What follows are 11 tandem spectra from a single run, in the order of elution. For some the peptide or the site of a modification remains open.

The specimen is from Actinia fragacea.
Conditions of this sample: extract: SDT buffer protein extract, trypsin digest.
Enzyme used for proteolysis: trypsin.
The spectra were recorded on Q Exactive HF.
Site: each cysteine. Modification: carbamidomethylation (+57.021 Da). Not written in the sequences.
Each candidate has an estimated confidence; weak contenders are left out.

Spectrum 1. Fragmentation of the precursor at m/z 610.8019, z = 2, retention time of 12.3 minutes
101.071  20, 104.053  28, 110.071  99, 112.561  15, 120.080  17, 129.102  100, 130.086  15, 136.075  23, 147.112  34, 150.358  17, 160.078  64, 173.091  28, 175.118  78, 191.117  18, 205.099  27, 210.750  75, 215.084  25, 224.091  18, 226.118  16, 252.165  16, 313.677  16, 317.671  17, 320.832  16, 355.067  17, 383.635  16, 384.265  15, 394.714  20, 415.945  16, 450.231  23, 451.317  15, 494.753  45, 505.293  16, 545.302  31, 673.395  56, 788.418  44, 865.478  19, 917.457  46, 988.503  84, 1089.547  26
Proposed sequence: MTAEDKEIQR
Conf.: 99%
Theoretical neutral mass: 1219.5867 Da
Share of listed intensity explained: 46%
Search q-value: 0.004
Fragment annotation:
immonium Q	101.071
immonium M	104.053
int TA	173.091
y(1)	175.118
a(2)	205.099
b(2)-H2O	215.084
y(6)++	394.714
y(7)-H2O++	450.231
y(8)++	494.753
y(4)	545.302
y(5)	673.395
y(6)	788.418
y(7)	917.457
y(8)	988.503
y(9)	1089.547

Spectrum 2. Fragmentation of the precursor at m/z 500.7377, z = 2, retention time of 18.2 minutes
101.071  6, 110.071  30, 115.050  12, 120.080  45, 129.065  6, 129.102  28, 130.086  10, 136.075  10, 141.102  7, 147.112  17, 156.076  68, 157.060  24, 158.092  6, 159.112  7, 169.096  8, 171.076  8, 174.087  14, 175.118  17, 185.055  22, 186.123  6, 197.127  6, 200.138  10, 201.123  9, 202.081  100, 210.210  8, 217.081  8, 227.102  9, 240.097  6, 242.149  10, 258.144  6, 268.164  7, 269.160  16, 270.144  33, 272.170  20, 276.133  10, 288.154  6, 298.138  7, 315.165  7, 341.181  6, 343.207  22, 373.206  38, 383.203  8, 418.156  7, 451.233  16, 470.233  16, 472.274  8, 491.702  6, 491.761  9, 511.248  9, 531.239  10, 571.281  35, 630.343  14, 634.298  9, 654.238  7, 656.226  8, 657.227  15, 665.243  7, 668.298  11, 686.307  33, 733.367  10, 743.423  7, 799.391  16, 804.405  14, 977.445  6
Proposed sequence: GKESEHEGK
Conf.: 65%
Other possibilities: something unlisted 35%
Fragment annotation:
immonium H	110.071
y(1)-H2O	129.102
y(1)-NH3	130.086
y(1)	147.112
b(2)-NH3	169.096
b(2)	186.123
b(3)-NH3	298.138
b(3)	315.165
y(4)	470.233
b(5)	531.239
b(6)	668.298
y(6)	686.307

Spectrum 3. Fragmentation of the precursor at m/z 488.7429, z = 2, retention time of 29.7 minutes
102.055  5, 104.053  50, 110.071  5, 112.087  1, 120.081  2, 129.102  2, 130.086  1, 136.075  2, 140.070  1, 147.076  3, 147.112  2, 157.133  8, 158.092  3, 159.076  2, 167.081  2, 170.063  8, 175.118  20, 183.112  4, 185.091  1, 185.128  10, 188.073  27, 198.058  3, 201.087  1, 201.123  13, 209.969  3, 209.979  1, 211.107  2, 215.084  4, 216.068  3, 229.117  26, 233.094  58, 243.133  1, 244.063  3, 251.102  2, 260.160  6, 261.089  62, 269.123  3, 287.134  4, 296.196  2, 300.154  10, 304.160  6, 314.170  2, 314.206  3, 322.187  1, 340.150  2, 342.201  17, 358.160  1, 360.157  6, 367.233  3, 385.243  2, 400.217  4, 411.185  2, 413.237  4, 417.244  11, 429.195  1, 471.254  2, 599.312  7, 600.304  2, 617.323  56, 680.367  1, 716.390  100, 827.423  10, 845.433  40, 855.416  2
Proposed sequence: MEVEALER
Conf.: 95%
Theoretical neutral mass: 975.4695 Da
Share of listed intensity explained: 81%
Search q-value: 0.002
Fragment annotation:
immonium E	102.055
immonium M	104.053
immonium R-NH3	112.087
int AL-CO	157.133
y(1)-NH3	158.092
y(1)	175.118
int AL	185.128
int EA	201.087
int EV-CO	201.123
int EV-H2O	211.107
int EV	229.117
a(2)	233.094
int LE	243.133
b(2)	261.089
y(2)-NH3	287.134
int VEA	300.154
y(2)	304.160
int EAL	314.170
int EVE-H2O	340.150
int EVE	358.160
b(3)	360.157
y(3)-NH3	400.217
int VEAL	413.237
y(3)	417.244
int EVEA	429.195
y(4)-NH3	471.254
y(5)-H2O	599.312
y(5)	617.323
y(6)	716.390
y(7)-H2O	827.423
y(7)	845.433

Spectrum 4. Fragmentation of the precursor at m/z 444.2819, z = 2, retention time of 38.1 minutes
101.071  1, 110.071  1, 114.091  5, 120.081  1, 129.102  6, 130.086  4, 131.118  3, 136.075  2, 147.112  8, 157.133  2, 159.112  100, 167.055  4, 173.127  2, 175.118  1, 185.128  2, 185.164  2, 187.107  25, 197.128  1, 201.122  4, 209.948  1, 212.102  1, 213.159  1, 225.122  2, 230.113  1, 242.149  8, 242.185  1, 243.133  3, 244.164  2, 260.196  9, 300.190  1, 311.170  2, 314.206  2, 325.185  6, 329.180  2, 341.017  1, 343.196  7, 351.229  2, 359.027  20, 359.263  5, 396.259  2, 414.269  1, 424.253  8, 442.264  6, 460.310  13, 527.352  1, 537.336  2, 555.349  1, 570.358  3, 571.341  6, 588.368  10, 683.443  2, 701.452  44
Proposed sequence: SVIEKAIK
Conf.: 45%
Other possibilities: something unlisted 55%
Fragment annotation:
y(1)-H2O	129.102
y(1)-NH3	130.086
y(1)	147.112
int AI-CO	157.133
a(2)	159.112
int AI	185.128
int VI-CO	185.164
b(2)	187.107
int VI	213.159
int IE-H2O	225.122
y(2)-H2O	242.185
int IE	243.133
y(2)	260.196
b(3)	300.190
int EKA-H2O	311.170
y(3)-NH3	314.206
int EKA	329.180
y(6)++	351.229
int IEKA	442.264
y(5)-H2O	570.358
y(5)-NH3	571.341
y(5)	588.368
y(6)-H2O	683.443
y(6)	701.452

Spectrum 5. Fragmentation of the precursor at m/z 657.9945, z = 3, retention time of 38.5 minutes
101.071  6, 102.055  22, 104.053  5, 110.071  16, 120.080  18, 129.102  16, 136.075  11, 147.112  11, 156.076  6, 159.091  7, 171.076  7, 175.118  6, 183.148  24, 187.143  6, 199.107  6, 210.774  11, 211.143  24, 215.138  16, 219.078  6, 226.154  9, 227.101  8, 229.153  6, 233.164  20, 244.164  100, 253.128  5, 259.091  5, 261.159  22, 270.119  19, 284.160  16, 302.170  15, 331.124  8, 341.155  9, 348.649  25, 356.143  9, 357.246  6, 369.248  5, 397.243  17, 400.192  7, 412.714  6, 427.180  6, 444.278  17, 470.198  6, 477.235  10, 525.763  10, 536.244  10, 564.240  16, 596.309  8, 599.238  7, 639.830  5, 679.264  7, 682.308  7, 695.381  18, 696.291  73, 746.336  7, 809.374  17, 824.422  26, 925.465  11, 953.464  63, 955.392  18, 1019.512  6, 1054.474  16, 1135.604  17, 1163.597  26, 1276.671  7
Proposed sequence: unknown

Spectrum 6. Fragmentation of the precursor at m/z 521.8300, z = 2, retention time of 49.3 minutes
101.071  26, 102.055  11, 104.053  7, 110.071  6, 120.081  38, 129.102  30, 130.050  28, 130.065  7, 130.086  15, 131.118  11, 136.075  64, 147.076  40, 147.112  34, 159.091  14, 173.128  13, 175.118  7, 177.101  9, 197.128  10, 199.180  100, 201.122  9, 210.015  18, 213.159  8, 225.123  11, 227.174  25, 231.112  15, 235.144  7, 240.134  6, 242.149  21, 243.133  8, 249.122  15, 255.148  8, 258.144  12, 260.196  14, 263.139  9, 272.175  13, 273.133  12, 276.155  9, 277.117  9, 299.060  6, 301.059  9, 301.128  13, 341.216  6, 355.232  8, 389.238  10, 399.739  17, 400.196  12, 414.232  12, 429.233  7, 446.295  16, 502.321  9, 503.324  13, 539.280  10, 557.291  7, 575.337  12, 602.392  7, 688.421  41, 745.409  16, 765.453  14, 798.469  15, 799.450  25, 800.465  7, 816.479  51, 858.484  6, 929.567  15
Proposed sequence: no reliable match

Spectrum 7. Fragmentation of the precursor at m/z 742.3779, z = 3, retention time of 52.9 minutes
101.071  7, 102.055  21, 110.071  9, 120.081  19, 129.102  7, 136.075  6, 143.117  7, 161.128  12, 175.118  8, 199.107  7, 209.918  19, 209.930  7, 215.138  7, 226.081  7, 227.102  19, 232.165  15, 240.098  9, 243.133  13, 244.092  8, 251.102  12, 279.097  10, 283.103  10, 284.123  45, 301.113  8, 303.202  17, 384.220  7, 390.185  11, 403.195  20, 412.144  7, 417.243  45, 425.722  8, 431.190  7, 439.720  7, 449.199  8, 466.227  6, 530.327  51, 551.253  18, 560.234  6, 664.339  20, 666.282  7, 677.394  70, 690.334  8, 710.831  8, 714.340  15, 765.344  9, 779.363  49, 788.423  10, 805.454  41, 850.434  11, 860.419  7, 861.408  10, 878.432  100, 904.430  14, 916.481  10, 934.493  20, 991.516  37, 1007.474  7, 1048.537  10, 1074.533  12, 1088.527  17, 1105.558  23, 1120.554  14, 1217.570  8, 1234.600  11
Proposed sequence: no peptide assigned

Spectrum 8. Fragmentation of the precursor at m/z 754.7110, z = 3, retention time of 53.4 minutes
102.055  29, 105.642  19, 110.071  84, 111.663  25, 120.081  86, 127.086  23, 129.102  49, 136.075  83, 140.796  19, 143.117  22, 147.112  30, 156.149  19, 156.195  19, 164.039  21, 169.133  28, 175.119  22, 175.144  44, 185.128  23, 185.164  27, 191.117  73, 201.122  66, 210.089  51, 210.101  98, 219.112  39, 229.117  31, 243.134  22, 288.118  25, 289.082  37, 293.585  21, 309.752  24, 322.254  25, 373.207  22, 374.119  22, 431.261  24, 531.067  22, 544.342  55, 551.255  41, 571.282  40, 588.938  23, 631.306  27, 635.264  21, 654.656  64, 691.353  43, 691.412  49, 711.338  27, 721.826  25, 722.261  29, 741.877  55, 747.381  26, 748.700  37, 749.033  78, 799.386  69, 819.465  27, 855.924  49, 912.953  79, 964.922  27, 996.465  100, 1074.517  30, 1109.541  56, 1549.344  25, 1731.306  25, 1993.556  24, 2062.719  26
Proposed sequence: unknown

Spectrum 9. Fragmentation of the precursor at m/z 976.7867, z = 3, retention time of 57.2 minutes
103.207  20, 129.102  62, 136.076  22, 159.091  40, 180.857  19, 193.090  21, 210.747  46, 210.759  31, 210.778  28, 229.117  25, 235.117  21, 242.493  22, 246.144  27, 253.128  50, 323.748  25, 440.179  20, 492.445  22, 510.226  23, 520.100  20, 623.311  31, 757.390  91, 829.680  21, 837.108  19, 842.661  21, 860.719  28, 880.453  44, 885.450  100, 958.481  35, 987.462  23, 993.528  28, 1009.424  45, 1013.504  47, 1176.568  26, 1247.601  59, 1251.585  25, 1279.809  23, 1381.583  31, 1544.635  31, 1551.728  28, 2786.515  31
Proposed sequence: not identified

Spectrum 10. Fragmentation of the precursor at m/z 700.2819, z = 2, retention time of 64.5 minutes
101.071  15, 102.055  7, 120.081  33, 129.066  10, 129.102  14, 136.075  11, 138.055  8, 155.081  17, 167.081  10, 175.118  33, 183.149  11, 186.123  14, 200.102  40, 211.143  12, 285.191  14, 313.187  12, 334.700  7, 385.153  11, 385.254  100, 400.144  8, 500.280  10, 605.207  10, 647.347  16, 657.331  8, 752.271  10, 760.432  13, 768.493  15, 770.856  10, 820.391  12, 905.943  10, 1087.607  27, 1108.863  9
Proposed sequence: unidentified

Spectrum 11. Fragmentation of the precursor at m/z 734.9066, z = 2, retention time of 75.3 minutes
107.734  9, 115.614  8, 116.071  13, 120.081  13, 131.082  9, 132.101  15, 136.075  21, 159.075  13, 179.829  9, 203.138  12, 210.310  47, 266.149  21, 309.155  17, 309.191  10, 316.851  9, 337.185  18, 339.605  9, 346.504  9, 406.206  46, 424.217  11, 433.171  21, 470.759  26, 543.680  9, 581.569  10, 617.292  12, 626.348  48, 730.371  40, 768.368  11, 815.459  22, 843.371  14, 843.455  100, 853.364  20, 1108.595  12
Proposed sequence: unidentified